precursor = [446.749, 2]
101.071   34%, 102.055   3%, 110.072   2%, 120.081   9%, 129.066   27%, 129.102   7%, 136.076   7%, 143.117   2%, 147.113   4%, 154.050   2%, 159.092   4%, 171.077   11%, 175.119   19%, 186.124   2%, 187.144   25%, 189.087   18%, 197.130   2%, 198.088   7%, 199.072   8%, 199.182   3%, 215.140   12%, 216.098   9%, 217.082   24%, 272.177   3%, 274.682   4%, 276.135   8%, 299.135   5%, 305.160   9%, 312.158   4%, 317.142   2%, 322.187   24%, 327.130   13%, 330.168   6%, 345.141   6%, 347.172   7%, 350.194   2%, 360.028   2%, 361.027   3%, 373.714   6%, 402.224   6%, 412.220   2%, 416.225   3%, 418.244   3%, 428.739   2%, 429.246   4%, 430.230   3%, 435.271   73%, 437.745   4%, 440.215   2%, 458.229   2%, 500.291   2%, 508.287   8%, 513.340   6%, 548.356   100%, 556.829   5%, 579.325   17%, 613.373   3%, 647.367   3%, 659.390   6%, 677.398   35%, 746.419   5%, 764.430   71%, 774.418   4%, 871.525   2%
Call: GASEIIFR - 99%
Calculated mass: 891.4814 Da; Intensity explained: 74%; Bonds covered: 6 of 7; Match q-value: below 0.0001; Protein: Propionyl-CoA carboxylase beta chain (Celly_2421, F0RHH2); Protein positions: 435-442; Organism: Cellulophaga lytica
Labelled peaks:
  548.356 y(4)
  435.271 y(3)
  764.430 y(6)
  677.398 y(5)
  101.071 a(2)
  129.066 b(2)
  217.082 int. SE
  322.187 y(2)
  175.119 y(1)
  189.087 int. SE-CO
  327.130 b(4)-H2O
  216.098 b(3)
  120.081 Imm-F
  305.160 y(2)-NH3
  199.072 int. SE-H2O
  198.088 b(3)-H2O
  659.390 y(5)-H2O
  373.714 y(6)-H2O 2+
  345.141 b(4)
  330.168 int. SEI
  746.419 y(6)-H2O
  437.745 prec-H2O 2+
  312.158 int. SEI-H2O
  274.682 y(4) 2+
  102.055 Imm-E
  430.230 a(5)
  458.229 b(5)
  440.215 b(5)-H2O

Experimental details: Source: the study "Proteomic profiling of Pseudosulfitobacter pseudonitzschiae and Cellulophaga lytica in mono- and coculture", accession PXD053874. Organisms in this study: Cellulophaga lytica and Pseudosulfitobacter pseudonitzschiae. Sample details: material: cells from agar colonies; medium: RMAR agar (1.2% agar). enzyme=trypsin. The fragmentation method was HCD, and the measurements were made on Orbitrap Exploris 480.